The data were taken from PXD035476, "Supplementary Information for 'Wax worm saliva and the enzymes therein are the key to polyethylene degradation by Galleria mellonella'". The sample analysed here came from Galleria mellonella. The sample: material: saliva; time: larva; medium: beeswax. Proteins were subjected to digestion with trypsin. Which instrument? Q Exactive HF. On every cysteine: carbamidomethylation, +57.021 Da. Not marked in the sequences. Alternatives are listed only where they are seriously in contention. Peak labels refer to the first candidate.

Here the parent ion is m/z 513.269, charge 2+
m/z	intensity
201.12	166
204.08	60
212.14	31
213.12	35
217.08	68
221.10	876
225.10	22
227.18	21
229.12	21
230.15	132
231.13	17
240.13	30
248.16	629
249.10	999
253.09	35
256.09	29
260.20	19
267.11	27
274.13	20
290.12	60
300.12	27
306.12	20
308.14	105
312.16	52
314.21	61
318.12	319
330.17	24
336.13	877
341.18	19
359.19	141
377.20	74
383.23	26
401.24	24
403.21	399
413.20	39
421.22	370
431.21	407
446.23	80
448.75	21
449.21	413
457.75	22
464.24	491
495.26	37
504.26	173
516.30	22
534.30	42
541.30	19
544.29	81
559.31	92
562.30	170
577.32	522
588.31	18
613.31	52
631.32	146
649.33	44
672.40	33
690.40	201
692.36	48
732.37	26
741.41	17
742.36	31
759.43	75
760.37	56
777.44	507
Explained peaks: 248.16 y2 +TK, 377.20 y3 +E, 464.24 y4 +S, 577.32 y5 +L, 690.40 y6 +I, 777.44 y7 +S, 457.75 y8(2+) +H, 249.10 b2 +(-17.03)-QH, 336.13 b3 +S, 449.21 b4 +I, 562.30 b5 +L, 649.33 b6 +S, 230.15 y2-H2O, 231.13 y2-NH3, 359.19 y3-H2O, 446.23 y4-H2O, 559.31 y5-H2O, 672.40 y6-H2O, 759.43 y7-H2O, 448.75 y8-H2O(2+), 318.12 b3-H2O, 431.21 b4-H2O, 544.29 b5-H2O, 631.32 b6-H2O, 221.10 a2, 308.14 a3, 421.22 a4, 534.30 a5, 504.26 precursor-H2O(2+), 201.12 internal SI, 217.08 internal SE, 225.10 internal HS, 227.18 internal IL, 312.16 internal LSE-H2O, 314.21 internal SIL, 330.17 internal LSE, 401.24 internal SILS
ID: (-17.03)-QHSILSETK
Probability correct: 0.99
Not ruled out: nothing close
Elemental formula: C44H72N12O16
Theoretical neutral mass: 1024.5189 Da
Protein: Endoribonuclease CG2145-like (LOC113518102, A0A6J1WSG1)
Protein positions: 278-286
Taxon: Galleria mellonella
Precursor neutral mass: 1024.523 Da